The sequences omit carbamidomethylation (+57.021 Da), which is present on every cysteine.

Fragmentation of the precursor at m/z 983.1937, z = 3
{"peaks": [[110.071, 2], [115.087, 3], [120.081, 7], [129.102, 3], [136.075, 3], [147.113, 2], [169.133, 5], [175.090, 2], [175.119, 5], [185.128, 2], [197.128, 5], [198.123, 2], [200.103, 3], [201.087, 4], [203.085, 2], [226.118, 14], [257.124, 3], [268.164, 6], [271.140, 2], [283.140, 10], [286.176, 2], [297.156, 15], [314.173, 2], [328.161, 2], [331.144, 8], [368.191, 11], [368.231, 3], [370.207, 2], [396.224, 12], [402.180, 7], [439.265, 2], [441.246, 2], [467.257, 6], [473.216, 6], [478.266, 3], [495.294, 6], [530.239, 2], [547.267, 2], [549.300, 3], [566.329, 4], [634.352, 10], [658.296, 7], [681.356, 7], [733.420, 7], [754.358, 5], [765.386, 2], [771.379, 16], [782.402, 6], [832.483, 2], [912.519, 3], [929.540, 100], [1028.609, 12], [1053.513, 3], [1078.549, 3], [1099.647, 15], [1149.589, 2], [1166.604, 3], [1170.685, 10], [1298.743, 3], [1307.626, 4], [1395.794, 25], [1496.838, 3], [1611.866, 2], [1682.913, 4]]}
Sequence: AMQAAGQIPANIVADTPQAAVPVVGSTITR
Confidence: secure
Theoretical neutral mass: 2946.5597 Da
Error: -0.1 ppm
Matched intensity: 83%
Bonds covered: 22 of 29
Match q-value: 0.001
Order taken from the database: A1-M2, P9-N11, G25-T29
Peak annotations: 169.133 [internal-VP-CO], 175.090 [a2], 175.119 [y1], 197.128 [internal-VP], 198.123 [internal-PQ-CO], 200.103 [internal-QA], 203.085 [b2], 226.118 [internal-PQ], 257.124 [internal-AGQ], 268.164 [internal-AVP], 271.140 [internal-QAA], 283.140 [internal-PAN], 297.156 [internal-PQA], 328.161 [internal-QAAG], 331.144 [b3], 368.191 [internal-PQAA], 370.207 [internal-AGQI], 396.224 [internal-GQIP], 402.180 [b4], 473.216 [b5], 495.294 [internal-PANIV], 530.239 [b6], 566.329 [internal-PANIVA], 634.352 [y6], 658.296 [b7], 733.420 [y7], 754.358 [b8-NH3], 771.379 [b8], 832.483 [y8], 912.519 [y9-NH3], 929.540 [y9], 1028.609 [y10], 1053.513 [b11], 1099.647 [y11], 1166.604 [b12], 1170.685 [y12], 1298.743 [y13], 1395.794 [y14], 1496.838 [y15], 1611.866 [y16], 1682.913 [y17]

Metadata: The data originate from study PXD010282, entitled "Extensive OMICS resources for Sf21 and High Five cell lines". Species listed for the study: Spodoptera frugiperda and Trichoplusia ni. The protein sample was treated with trypsin for digestion. Fragments with a clear isotope pattern were recalculated as singly charged ions.